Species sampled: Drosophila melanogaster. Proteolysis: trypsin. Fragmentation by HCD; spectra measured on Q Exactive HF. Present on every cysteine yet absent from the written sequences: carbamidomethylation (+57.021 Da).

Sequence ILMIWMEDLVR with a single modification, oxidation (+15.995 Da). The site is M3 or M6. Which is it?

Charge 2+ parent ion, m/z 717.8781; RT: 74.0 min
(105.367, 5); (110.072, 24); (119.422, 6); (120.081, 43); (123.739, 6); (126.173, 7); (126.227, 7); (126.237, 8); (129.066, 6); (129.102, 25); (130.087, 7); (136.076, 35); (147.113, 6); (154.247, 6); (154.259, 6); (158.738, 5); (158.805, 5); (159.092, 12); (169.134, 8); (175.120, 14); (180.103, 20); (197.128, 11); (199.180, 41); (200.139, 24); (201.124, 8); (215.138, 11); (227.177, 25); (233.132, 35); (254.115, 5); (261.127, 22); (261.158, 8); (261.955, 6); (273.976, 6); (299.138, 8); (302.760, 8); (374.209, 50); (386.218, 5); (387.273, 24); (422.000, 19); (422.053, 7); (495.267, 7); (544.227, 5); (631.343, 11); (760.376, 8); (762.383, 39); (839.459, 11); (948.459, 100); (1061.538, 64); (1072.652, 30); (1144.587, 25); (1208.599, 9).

The modification must be on M3, not on M6, to fit b3 at 374.209, y7 at 948.459 and y8 at 1061.538. ILM(+15.99)IWMEDLVR, modified at M3.

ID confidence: almost certain, 99%
Fragment annotation: 948.459 y7; 1061.538 y8; 374.209 b3; 199.180 a2; 762.383 y6; 233.132 int(LM(+15.99)-CO); 227.177 b2; 1144.587 y9-CH4SO; 387.273 y3; 261.127 int(LM(+15.99)); 175.120 y1; 159.092 imm. W; 631.343 y5; 1208.599 y9